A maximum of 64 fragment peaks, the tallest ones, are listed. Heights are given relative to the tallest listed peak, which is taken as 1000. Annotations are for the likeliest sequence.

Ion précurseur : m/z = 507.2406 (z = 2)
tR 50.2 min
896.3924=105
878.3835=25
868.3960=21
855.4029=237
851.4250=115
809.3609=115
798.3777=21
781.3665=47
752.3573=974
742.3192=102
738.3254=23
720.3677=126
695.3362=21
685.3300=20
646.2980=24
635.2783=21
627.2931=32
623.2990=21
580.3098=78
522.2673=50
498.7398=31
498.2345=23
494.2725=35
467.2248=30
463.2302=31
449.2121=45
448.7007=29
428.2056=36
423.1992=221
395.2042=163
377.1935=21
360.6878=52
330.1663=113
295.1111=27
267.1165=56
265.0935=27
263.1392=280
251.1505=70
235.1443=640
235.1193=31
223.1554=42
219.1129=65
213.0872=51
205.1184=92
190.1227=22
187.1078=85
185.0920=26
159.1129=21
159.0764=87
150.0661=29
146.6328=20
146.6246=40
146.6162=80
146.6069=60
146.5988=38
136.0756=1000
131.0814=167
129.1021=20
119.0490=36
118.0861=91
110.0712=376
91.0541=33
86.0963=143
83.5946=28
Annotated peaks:
- 86.10: imm L/I
- 118.09: y1+
- 131.08: a2+
- 136.08: imm Y
- 159.08: b2+
- 187.11: y2-H2O+
- 205.12: y2+
- 263.14: b5-H2O++
- 428.21: y7++
- 448.70: b8++
- 498.23: p-H2O++
- 627.29: y5+
- 646.30: b6+
- 742.32: y6+
- 781.37: a7+
- 809.36: b7+
- 855.40: y7+
- 868.40: a8+
- 878.38: b8-H2O+
- 896.39: b8+
Peptide: SALDRCYSV
Conf.: firm
Modifications: none
Molecular formula: C42H68N12O15S
Theoretical neutral mass: 1012.4648 Da
Mass error: +1.8 ppm
Share of listed intensity explained: 40%
Bond coverage: 6 of 8
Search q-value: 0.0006
Precursor neutral mass: 1012.467 Da

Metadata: The sample derives from Homo sapiens. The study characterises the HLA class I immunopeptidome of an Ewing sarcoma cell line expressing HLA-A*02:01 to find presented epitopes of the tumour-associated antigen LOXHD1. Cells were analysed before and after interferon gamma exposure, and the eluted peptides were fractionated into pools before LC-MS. Sample details: run type: fraction series; strain: SK-N-MC expressing HLA-A*02:01; material: cells; health: Ewing sarcoma; treatment: interferon gamma; dose: 100 IU/mL; time: 24 h; extract: HLA class I peptides (bb7.2 immunoprecipitation); fraction: 6. Enzyme field: none; sample not digested. The measurements used Orbitrap Fusion as the mass spectrometer and HCD for fragmentation.